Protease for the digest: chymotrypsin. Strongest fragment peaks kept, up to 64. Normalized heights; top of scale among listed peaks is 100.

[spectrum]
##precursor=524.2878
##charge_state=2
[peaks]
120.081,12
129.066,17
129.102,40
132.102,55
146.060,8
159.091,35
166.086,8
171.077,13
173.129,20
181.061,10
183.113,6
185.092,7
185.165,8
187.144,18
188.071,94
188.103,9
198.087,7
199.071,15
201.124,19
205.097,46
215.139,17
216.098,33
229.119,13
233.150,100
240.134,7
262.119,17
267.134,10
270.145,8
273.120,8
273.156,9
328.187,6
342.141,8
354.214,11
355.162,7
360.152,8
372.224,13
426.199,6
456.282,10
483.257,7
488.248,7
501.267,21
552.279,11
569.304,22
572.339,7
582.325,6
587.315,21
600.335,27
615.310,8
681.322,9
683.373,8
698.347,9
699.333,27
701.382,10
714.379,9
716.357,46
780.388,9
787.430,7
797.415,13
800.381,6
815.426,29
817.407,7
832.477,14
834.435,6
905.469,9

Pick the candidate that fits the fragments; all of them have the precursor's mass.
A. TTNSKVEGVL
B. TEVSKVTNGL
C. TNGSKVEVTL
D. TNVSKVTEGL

C. Matching the b and y ions to the spectrum gives 2 for A, 1 for B, 10 for C and 3 for D.

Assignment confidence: 99%
Fragment ions:
mz,ion
233.15,y2
132.10,y1
716.36,b7
216.10,b2
815.43,b8
699.33,b7-NH3
569.30,b6-H2O
587.32,b6
173.13,int VT-CO
201.12,int VT
215.14,y2-H2O
199.07,b2-NH3
832.48,y8
229.12,int VE
372.22,int GSKV
797.42,b8-H2O
456.28,int KVEV
188.10,a2
273.16,int GSK
698.35,b7-H2O
342.14,b4-H2O
273.12,b3
360.15,b4
488.25,b5
198.09,b2-H2O
787.43,a8
183.11,int VT-H2O
328.19,int VEV